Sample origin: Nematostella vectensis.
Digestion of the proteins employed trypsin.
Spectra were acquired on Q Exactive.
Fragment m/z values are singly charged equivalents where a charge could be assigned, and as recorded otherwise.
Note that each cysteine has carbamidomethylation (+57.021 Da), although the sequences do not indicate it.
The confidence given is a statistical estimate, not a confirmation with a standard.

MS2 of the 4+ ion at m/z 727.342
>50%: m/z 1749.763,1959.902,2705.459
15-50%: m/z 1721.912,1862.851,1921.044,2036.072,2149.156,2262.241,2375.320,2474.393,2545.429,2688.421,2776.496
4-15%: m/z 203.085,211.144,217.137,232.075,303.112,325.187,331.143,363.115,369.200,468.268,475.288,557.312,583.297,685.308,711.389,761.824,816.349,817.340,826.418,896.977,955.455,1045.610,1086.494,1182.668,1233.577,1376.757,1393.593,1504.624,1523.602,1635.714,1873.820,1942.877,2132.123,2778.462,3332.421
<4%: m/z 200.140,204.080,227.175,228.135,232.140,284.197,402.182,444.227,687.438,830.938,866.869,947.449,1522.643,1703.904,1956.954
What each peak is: 232.14 -> y2 +GR | 369.20 -> y3 +H | 468.27 -> y4 +V | 583.30 -> y5 +D | 711.39 -> y6 +K | 826.42 -> y7 +D | 955.46 -> y8 +E | 1086.49 -> y9 +M | 1233.58 -> y10 +F | 1393.59 -> y11 +C | 1522.64 -> y12 +E | 761.82 -> y12^2 | 1635.71 -> y13 +I | 1749.76 -> y14 +N | 1862.85 -> y15 +I | 1959.90 -> y16 +P | 947.45 -> b9 | 1504.62 -> y12-H2O | 866.87 -> y14-NH3^2 | 1942.88 -> y16-NH3 | 816.35 -> b8-H2O | 817.34 -> b8-NH3 | 217.14 -> a2 | 325.19 -> internal PIN
Top hit: LMSANTSEIPINIECFMEDKDVHGR 0.99
Modifications: only the fixed ones
Calculated monoisotopic mass: 2905.3408 Da
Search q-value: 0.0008
Protein: Uncharacterized protein (NEMVEDRAFT_v1g233881, A7RFJ9)
Location: 274-298
Species: Nematostella vectensis
Stretches of unproven order: L1-I9, G24-R25